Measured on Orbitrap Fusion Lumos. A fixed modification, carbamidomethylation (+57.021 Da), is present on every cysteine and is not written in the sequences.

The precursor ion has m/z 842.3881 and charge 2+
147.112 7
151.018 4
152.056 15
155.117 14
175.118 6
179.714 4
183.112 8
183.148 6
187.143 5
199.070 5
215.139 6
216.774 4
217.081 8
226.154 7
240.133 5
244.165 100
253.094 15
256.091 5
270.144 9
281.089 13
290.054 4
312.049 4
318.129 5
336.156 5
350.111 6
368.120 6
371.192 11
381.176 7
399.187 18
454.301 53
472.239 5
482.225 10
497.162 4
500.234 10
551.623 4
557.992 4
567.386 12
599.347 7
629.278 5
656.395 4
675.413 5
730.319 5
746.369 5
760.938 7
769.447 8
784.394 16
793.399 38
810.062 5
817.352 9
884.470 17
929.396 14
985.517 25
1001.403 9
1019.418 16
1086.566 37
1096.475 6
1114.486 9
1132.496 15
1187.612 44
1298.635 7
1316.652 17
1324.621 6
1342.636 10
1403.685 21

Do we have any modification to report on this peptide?
Yes. To report: phosphorylation on S1.

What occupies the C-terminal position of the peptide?
The residue is lysine (K).

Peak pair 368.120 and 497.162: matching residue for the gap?
Here the gap is 129.042, a match for glutamate (E) with its residue mass of 129.043.

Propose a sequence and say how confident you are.
S(ph)ISETTTDSDIPIPK (confidence 99%)

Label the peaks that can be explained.
mz,ion
147.112,y1
183.112,b2-H3PO4
199.070,int SE-H2O
217.081,int SE
226.154,y2-H2O
244.165,y2
253.094,a2
270.144,b3-H3PO4
281.089,b2
318.129,int SET
350.111,b3-H2O
368.120,b3
399.187,b4-H3PO4
454.301,y4
497.162,b4
500.234,b5-H3PO4
567.386,y5
769.447,y7
793.399,precursor-H3PO4++
817.352,b8-H3PO4
884.470,y8
985.517,y9
1019.418,b10-H3PO4
1086.566,y10
1132.496,b11-H3PO4
1187.612,y11
1298.635,y12-H2O
1316.652,y12
1342.636,b13-H3PO4
1403.685,y13

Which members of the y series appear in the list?
y1, y2, y4, y5, y7, y8, y9, y10, y11, y12 and y13.